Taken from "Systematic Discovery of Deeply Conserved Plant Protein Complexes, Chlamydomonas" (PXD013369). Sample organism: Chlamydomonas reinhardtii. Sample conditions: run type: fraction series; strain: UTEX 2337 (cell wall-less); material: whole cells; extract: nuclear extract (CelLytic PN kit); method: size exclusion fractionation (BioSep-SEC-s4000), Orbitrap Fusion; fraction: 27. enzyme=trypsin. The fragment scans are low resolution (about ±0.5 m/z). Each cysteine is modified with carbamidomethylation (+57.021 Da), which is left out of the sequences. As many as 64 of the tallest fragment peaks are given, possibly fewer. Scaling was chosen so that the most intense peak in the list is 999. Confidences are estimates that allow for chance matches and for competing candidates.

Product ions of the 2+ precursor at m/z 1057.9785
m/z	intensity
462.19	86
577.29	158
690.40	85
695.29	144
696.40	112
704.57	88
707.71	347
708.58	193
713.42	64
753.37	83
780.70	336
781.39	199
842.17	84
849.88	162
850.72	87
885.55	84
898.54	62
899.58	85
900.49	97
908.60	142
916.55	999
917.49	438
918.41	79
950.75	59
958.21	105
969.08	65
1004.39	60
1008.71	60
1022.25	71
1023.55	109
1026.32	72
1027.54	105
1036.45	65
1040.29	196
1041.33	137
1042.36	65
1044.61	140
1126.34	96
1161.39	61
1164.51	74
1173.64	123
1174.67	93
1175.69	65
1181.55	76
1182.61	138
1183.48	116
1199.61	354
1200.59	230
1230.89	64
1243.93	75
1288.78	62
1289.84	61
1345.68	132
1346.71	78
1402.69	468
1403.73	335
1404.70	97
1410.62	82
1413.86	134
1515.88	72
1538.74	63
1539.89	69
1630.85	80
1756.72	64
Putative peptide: EAVADNLGGDEQPELDTEGR (confident, 99%)
Error: +1.2 ppm
Intensity explained: 58%
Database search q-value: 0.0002
Protein match: Endonuclease/exonuclease/phosphatase domain-containing protein (CHLRE_07g350550v5, A0A2K3DL84)
Residues: 164-183
Explained peaks: 462.19 is y4; 577.29 is y5; 690.40 is y6; 695.29 is b7-H2O; 713.42 is b7; 753.37 is b8-NH3; 898.54 is y8-H2O; 899.58 is y8-NH3 or y17-H2O 2+; 908.60 is y17 2+; 916.55 is y8; 917.49 is y8 M+1; 958.21 is y18 2+; 1027.54 is y9-NH3; 1044.61 is y9; 1173.64 is y10; 1174.67 is y10 M+1; 1181.55 is b12-H2O; 1182.61 is b12-NH3; 1183.48 is b12-NH3 M+1; 1199.61 is b12; 1200.59 is b12 M+1; 1288.78 is y11; 1289.84 is y11 M+1; 1345.68 is y12; 1346.71 is y12 M+1; 1402.69 is y13; 1403.73 is y13 M+1; 1515.88 is y14; 1538.74 is b15; 1539.89 is b15 M+1